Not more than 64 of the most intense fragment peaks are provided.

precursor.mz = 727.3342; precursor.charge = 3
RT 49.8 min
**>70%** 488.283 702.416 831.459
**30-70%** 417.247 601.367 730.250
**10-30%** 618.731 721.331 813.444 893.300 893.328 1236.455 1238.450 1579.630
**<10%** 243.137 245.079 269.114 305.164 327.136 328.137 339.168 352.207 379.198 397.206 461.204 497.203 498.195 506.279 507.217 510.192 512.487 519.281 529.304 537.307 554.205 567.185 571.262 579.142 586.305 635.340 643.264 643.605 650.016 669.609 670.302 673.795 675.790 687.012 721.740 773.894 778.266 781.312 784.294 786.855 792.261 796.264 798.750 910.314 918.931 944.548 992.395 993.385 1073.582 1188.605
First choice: YYGGC[+57.0215]EYVDEIETIAIER, near certain, 99%
Calculated mass: 2178.9780 Da | Precursor error: +1.3 ppm | Intensity explained: 64% | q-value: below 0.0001 | From protein: Serine hydroxymethyltransferase (glyA, Q9A8J6) | Residues: 71-88 | Taxon: Caulobacter vibrioides | Neutral mass: 2178.981 Da | Order not shown by the fragments: G3-E6, Y7-V8, I16-R18
Fragment assignments: 417.247 [y3], 488.283 [y4], 601.367 [y5], 702.416 [y6], 831.459 [y7], 944.548 [y8], 1073.582 [y9], 1188.605 [y10], 327.136 [b2], 730.250 [b6], 992.395 [b8], 1236.455 [b10], 1579.630 [b13], 813.444 [y7-H2O], 586.305 [y10-NH3 2+], 635.340 [y11-H2O 2+], 918.931 [y16-NH3 2+], 721.331 [p-H2O 3+], 243.137 [internal EI], 245.079 [internal DE]

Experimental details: The sample analysed here came from Caulobacter vibrioides NA1000. The sample: strain: NA1000; medium: PYE. Peptides were produced with trypsin as the protease. Data were collected on timsTOF Pro.